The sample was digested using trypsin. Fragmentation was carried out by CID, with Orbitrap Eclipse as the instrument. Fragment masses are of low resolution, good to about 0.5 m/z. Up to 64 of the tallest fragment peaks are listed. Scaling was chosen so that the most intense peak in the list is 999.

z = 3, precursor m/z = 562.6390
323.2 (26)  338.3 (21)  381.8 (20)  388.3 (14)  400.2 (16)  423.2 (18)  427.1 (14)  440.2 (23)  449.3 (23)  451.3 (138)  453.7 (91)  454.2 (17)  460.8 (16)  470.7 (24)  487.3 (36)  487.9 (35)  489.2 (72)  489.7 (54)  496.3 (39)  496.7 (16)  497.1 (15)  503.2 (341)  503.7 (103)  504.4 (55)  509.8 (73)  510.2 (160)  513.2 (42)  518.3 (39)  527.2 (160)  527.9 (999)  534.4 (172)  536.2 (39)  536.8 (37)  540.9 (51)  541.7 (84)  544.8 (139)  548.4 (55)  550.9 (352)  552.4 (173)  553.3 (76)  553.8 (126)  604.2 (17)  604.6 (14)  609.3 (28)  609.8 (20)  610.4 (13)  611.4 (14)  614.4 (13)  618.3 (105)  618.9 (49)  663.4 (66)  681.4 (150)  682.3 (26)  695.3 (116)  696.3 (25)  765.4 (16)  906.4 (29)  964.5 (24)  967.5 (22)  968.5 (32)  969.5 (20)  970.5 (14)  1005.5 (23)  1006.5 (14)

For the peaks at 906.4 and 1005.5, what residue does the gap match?
The observed gap, 99.1, agrees with the residue mass of valine (V), 99.1.

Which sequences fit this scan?
[TMTpro]-TEC[Carbamidomethyl]PNVETK[TMTpro], secure, 99%

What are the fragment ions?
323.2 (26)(unknown)  338.3 (21)(unknown)  381.8 (20)(unknown)  388.3 (14)(unknown)  400.2 (16)(unknown)  423.2 (18)(unknown)  427.1 (14)(unknown)  440.2 (23)(unknown)  449.3 (23)(unknown)  451.3 (138)(y1)  453.7 (91)(b5++)  454.2 (17)(unknown)  460.8 (16)(unknown)  470.7 (24)(unknown)  487.3 (36)(unknown)  487.9 (35)(unknown)  489.2 (72)(unknown)  489.7 (54)(unknown)  496.3 (39)(y6++)  496.7 (16)(unknown)  497.1 (15)(unknown)  503.2 (341)(b6++)  503.7 (103)(unknown)  504.4 (55)(unknown)  509.8 (73)(unknown)  510.2 (160)(unknown)  513.2 (42)(unknown)  518.3 (39)(unknown)  527.2 (160)(unknown)  527.9 (999)(unknown)  534.4 (172)(y2-H2O)  536.2 (39)(unknown)  536.8 (37)(unknown)  540.9 (51)(unknown)  541.7 (84)(unknown)  544.8 (139)(unknown)  548.4 (55)(unknown)  550.9 (352)(unknown)  552.4 (173)(y2)  553.3 (76)(y2 iso1)  553.8 (126)(unknown)  604.2 (17)(unknown)  604.6 (14)(unknown)  609.3 (28)(unknown)  609.8 (20)(unknown)  610.4 (13)(unknown)  611.4 (14)(unknown)  614.4 (13)(unknown)  618.3 (105)(b8++)  618.9 (49)(unknown)  663.4 (66)(y3-H2O)  681.4 (150)(y3)  682.3 (26)(y3 iso1)  695.3 (116)(b3)  696.3 (25)(b3 iso1)  765.4 (16)(unknown)  906.4 (29)(b5)  964.5 (24)(unknown)  967.5 (22)(unknown)  968.5 (32)(unknown)  969.5 (20)(unknown)  970.5 (14)(unknown)  1005.5 (23)(b6)  1006.5 (14)(b6 iso1)

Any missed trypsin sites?
None.

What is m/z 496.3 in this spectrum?
m/z 496.3 represents y6++, namely the last 6 residues (PNVETK), charge 2+.